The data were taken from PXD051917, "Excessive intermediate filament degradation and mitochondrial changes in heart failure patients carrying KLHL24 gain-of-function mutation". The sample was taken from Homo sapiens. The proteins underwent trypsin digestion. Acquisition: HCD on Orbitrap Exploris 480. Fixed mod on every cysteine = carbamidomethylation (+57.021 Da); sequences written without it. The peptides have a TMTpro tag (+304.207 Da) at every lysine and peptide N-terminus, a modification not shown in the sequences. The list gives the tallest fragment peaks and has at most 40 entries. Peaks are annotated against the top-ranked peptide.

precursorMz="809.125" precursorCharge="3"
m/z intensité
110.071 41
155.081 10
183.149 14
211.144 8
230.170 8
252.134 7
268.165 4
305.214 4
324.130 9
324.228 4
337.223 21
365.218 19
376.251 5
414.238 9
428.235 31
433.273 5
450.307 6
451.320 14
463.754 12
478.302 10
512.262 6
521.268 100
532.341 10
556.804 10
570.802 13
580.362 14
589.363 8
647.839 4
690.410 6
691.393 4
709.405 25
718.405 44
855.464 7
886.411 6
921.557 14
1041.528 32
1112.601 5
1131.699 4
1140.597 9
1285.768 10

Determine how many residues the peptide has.
Residue count: 18.

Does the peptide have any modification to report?
No, none to report.

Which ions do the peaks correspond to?
451.32 [y1 +K], 580.36 [y2 +E], 709.41 [y3 +E], 921.56 [y5 +IV], 1131.70 [y7 +PI], 1285.77 [y9 +PG], 376.25 [b1 +A], 433.27 [b2 +G], 532.34 [b3 +V], 589.36 [b4 +G], 718.41 [b5 +E], 855.46 [b6 +H], 428.24 [b6++], 463.75 [b7++ +A], 1041.53 [b8 +D], 521.27 [b8++], 1140.60 [b9 +V], 570.80 [b9++], 647.84 [b11++ +PG], 691.39 [y3-H2O], 512.26 [b8-H2O++], 690.41 [a5], 1112.60 [a9], 155.08 [internal PG], 183.15 [internal PI-CO], 211.14 [internal PI], 252.13 [internal PGP], 268.17 [internal GPI], 324.13 [internal GEH], 324.23 [internal PII], 365.22 [internal PGPI], 478.30 [internal PGPII], 110.07 [H immonium], 305.21 [whole tag]

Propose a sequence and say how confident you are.
AGVGEHADVPGPIIVEEK
P(correct): 0.99

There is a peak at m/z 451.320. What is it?
The annotation at m/z 451.320 is y1, which stands for the last residue (K), charge 1+.

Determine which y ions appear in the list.
y1, y2, y3, y5, y7 and y9.

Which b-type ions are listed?
b1, b2, b3, b4, b5, b6, b7, b8, b9 and b11.